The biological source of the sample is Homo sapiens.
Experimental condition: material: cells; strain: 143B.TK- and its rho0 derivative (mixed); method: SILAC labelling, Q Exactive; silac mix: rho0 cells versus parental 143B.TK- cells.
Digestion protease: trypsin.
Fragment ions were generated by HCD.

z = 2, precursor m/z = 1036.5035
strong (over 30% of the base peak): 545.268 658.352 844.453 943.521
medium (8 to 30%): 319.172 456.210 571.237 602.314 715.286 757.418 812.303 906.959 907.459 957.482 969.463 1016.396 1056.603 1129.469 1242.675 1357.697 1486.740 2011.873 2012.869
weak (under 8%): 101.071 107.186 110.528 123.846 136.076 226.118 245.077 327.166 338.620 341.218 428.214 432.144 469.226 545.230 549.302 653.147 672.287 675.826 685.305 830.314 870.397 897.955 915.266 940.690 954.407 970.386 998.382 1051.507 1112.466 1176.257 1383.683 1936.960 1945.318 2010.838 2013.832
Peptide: [Carbamyl]-DTPTQEDWLVSVLPEGSR
Confidence: 99%
Runners-up: -
PTMs: carbamylation on the N-terminus
Formula: C89H138N24O33
Precursor mass error: +3.2 ppm
Explained intensity: 76%
Bond coverage: 12 of 17
Source protein: Xaa-Pro aminopeptidase 1 (XPNPEP1, Q9NQW7)
Residues: 99-116
Species: Homo sapiens
Measured neutral mass: 2070.992 Da
Order not fixed by the main ion series: P3-Q5, P14-E15, G16-R18
Peak assignments:
imm(Q): 101.07
int(ED): 245.08
y3: 319.17
int(PTQ): 327.17
int(TPTQ): 428.21
int(PTQE): 456.21
y5: 545.27
int(PTQED): 571.24
y6: 658.35
b6: 715.29
y7: 757.42
b7-H2O: 812.30
b7: 830.31
y8: 844.45
y16-H2O^2: 897.96
y16^2: 906.96
y16^2 M+1: 907.46
y9: 943.52
y17^2: 957.48
b8-H2O: 998.38
b8: 1016.40
y10: 1056.60
b9-NH3: 1112.47
b9: 1129.47
y11: 1242.68
y12: 1357.70
y13: 1486.74